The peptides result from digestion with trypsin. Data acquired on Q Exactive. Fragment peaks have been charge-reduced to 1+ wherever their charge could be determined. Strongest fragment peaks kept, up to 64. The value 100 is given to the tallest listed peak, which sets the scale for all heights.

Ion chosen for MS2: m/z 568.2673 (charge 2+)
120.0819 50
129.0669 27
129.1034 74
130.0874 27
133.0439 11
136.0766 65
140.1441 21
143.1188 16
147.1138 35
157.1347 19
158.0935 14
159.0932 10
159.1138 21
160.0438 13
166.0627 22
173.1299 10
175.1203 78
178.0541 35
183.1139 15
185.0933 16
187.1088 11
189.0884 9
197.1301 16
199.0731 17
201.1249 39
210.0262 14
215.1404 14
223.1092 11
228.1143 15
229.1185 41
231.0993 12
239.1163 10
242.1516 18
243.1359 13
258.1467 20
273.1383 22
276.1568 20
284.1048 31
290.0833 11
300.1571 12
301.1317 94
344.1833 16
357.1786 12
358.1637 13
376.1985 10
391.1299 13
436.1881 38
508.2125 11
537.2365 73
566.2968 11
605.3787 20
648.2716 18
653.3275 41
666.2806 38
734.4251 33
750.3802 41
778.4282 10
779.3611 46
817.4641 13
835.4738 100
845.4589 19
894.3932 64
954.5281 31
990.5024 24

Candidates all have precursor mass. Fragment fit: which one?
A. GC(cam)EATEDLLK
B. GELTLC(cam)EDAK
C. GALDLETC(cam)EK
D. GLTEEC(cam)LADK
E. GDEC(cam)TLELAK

Final answer: C, GALDLETC(cam)EK. Ion types: b and y; matched: 1 for A, 2 for B, 10 for C, 1 for D and 1 for E.

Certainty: 0.99
Assigned peaks: 129.0669 [b2]; 129.1034 [y1-H2O]; 130.0874 [y1-NH3]; 133.0439 [immonium C(cam)]; 147.1138 [y1]; 242.1516 [b3]; 258.1467 [y2-H2O]; 276.1568 [y2]; 300.1571 [int(ALD)]; 344.1833 [int(LET)]; 357.1786 [b4]; 358.1637 [int(DLE)]; 391.1299 [int(ETC(cam))]; 436.1881 [y3]; 537.2365 [y4]; 648.2716 [y5-H2O]; 666.2806 [y5]; 779.3611 [y6]; 894.3932 [y7]